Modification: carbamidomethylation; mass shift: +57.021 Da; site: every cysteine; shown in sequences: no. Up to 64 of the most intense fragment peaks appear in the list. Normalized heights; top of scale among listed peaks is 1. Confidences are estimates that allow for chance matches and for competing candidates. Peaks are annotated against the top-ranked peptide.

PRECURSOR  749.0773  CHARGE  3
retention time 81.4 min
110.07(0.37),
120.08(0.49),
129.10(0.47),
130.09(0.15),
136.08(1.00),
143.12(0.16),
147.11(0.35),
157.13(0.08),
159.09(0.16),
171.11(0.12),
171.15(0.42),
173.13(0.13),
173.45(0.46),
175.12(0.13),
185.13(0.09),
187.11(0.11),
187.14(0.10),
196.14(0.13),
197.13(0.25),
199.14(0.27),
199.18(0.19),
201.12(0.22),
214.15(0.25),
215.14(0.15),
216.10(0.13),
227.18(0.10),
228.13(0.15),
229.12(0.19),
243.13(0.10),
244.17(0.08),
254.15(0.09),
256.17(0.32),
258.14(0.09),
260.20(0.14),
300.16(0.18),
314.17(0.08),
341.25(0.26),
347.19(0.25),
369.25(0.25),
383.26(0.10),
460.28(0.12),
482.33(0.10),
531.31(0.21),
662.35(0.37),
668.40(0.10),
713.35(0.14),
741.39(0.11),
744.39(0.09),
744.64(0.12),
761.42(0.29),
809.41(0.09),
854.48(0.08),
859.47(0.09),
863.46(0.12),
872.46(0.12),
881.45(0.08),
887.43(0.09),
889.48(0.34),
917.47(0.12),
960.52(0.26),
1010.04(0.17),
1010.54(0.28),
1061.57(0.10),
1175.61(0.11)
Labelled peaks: 129.10 = y1-H2O | 171.15 = a2 | 662.35 = y6 | 147.11 = y1 | 889.48 = y8 | 256.17 = b3 | 761.42 = y7 | 199.14 = b2 | 341.25 = a4 | 960.52 = y9 | 347.19 = y3 | 369.25 = b4 | 531.31 = y5 | 300.16 = internal IGE | 130.09 = y1-NH3 | 460.28 = y4 | 872.46 = y8-NH3 | 1175.61 = y11 | 668.40 = b7 | 383.26 = internal VGII | 482.33 = b5 | 1061.57 = y10 | 744.39 = y7-NH3 | 258.14 = y2-H2O | 314.17 = internal IAE
Proposed peptides:
1. VVGIIGELTSTNTAQVMAIAEK (99%)
Modifications: none | Formula: C97H169N25O33S | Calculated mass: 2244.2035 Da | Matched intensity: 44% | Backbone bonds with an ion: 15 of 21 | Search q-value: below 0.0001 | Source protein: Amino acid ABC transporter, amino acid-binding protein LivJ/LivK-like (SMUL_0639, A0AA86AKH8) | Measured neutral mass: 2244.210 Da | Residues whose order the peaks leave open: G6-E7, L8-T11, A20-E21

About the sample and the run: The study's record names Sulfurospirillum multivorans and Sulfurospirillum cavolei NBRC 109482. For digestion, trypsin was used. Instrument used: Orbitrap Fusion. Fragmentation used: HCD.